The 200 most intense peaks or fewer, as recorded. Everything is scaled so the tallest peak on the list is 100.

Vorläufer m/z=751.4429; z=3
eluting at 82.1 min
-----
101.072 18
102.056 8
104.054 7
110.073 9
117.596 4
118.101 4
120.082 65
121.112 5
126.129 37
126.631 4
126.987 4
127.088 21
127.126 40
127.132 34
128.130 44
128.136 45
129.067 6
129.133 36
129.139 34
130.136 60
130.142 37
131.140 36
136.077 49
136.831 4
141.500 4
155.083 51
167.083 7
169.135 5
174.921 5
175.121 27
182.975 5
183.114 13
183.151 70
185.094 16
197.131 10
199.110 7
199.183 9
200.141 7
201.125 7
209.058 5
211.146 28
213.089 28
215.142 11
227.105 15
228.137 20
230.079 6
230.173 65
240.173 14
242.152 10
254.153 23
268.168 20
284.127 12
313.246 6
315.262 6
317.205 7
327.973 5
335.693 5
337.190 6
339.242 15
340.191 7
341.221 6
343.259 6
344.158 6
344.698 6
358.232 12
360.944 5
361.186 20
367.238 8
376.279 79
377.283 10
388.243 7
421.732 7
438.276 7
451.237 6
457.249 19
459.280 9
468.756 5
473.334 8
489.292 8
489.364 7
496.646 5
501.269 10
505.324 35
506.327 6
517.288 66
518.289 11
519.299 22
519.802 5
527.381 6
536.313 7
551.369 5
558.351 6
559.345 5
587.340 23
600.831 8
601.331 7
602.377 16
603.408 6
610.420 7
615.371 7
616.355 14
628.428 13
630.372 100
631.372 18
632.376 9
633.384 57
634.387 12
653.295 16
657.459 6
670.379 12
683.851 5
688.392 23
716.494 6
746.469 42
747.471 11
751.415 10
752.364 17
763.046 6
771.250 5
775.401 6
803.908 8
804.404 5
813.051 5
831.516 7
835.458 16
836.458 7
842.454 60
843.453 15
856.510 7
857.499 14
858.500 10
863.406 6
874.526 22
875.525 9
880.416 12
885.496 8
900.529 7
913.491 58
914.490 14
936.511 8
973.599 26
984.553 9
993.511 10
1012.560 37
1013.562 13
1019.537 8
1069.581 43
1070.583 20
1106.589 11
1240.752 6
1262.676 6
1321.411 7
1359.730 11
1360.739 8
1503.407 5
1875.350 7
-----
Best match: [TMT6plex]-SAELPDAVGPIVQLQEK[TMT6plex]
Estimated probability: 0.99
Elemental formula: C95[13C]8H172N22[15N]2O31
Protein: KH domain-containing RNA-binding protein QKI (Qki, Q9QYS9)
Protein positions: 69-85
Precursor neutral mass: 2251.307 Da
Order taken from the database: P5-D6, P10-I11
Fragment ions:
imm. Q	101.07
imm. E	102.06
reporter	126.13
reporter	127.13
reporter	127.13
reporter	128.13
reporter	128.14
reporter	129.13
reporter	129.14
reporter	130.14
reporter	130.14
reporter	131.14
int. AVG	228.14
intact tag	230.17
int. VGP	254.15
int. GPI	268.17
int. PDA	284.13
b_1	317.21
int. ELP	340.19
int. IVQ	341.22
int. VGPI	367.24
y_1	376.28
y_1 iso1	377.28
b_2	388.24
int. PIVQ	438.28
a_3	489.29
y_2	505.32
y_2 iso1	506.33
b_3	517.29
b_3 iso1	518.29
a_4	602.38
y_3-H2O	615.37
y_3-NH3	616.36
b_4	630.37
b_4 iso1	631.37
b_4 iso2	632.38
y_3	633.38
y_3 iso1	634.39
y_4	746.47
y_4 iso1	747.47
b_6	842.45
b_6 iso1	843.45
y_5-H2O	856.51
y_5-NH3	857.50
y_5-NH3 iso1	858.50
y_5	874.53
y_5 iso1	875.53
a_7	885.50
b_7	913.49
b_7 iso1	914.49
y_6	973.60
b_8	1012.56
b_8 iso1	1013.56
b_9	1069.58
b_9 iso1	1070.58
y_9	1240.75

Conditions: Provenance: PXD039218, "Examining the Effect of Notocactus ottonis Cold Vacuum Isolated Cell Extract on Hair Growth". enzyme=trypsin. Data were collected with HCD fragmentation on Q Exactive.